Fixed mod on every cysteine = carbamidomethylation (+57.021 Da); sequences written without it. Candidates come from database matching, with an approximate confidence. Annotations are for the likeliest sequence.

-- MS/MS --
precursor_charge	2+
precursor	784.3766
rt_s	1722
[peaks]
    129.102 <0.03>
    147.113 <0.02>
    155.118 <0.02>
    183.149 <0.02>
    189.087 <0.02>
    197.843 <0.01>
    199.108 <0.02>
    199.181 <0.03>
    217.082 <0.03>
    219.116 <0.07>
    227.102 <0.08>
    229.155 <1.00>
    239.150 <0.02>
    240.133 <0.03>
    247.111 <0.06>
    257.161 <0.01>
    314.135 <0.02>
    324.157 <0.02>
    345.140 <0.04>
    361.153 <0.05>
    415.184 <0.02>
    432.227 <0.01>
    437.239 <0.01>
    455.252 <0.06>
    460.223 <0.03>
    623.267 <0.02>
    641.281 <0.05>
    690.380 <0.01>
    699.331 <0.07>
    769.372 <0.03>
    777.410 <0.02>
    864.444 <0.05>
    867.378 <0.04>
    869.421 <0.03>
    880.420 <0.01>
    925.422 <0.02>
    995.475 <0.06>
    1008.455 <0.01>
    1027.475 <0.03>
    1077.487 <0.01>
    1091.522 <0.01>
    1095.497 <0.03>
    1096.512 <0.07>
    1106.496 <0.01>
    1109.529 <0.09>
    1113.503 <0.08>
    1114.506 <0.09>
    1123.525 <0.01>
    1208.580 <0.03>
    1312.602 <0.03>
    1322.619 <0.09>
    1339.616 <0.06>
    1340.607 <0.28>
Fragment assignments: 229.155 -> y2, 455.252 -> y4, 869.421 -> y8, 217.082 -> b2, 345.140 -> b3, 699.331 -> b6, 925.422 -> b8, 1113.503 -> b10, 1339.616 -> b12, 437.239 -> y4-H2O, 1008.455 -> b9-H2O, 1095.497 -> b10-H2O, 189.087 -> a2, 199.108 -> internal PE-CO, 227.102 -> internal PE, 257.161 -> internal QK, 314.135 -> internal SPE, 324.157 -> internal PEP, 415.184 -> internal PETS, 641.281 -> internal PEPETS, 1114.506 -> b10 isotope
Rank 1: SEQKPEPETSPEPL
Confidence in the match: 80%
Also possible: none of these, probability 20%

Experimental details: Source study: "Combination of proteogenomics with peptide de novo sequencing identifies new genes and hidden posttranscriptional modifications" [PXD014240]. The sample comes from Sordaria macrospora. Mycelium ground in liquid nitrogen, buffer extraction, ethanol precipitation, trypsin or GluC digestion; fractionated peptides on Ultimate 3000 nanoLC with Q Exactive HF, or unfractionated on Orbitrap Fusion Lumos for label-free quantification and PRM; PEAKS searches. Recorded for this sample: strain: R19027 (wild type); genotype: wild type; genome: PRJNA391581; material: mycelium; time: 7 days; medium: BMM liquid medium; method: trypsin digestion, pH 8. Proteins were cut into peptides with trypsin.